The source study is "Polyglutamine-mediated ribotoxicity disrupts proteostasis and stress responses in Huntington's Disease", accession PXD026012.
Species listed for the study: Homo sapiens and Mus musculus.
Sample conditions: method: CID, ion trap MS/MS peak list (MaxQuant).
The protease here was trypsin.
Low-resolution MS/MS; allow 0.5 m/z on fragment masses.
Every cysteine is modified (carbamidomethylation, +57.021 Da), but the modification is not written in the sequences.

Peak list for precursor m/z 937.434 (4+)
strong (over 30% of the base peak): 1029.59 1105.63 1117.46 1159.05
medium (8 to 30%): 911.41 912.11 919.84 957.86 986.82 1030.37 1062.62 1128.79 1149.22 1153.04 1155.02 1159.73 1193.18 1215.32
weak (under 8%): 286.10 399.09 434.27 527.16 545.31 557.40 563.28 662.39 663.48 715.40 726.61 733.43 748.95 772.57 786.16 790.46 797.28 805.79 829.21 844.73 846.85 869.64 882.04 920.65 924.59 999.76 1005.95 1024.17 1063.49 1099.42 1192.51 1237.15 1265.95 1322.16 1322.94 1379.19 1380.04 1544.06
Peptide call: [Carbamyl]-EILGTAQSVGCNVDGRHPHDIIDDINSGAVECPAS
Confidence: 40%
Competing matches: another sequence or form, probability 60%
Precursor neutral mass: 3745.707 Da
Labelled peaks:
m/z 1029.59: b29+++
m/z 1105.63: b31+++
m/z 1159.73: b11
m/z 1062.62: b30+++
m/z 919.84: b17++ or b25+++
m/z 1155.02: y33+++
m/z 986.82: b27+++
m/z 957.86: b26+++
m/z 1192.51: y34+++
m/z 924.59: b9-H2O
m/z 882.04: b24+++
m/z 1024.17: y19++
m/z 662.39: y6
m/z 1322.16: b24++
m/z 286.10: b2
m/z 663.48: y6 iso1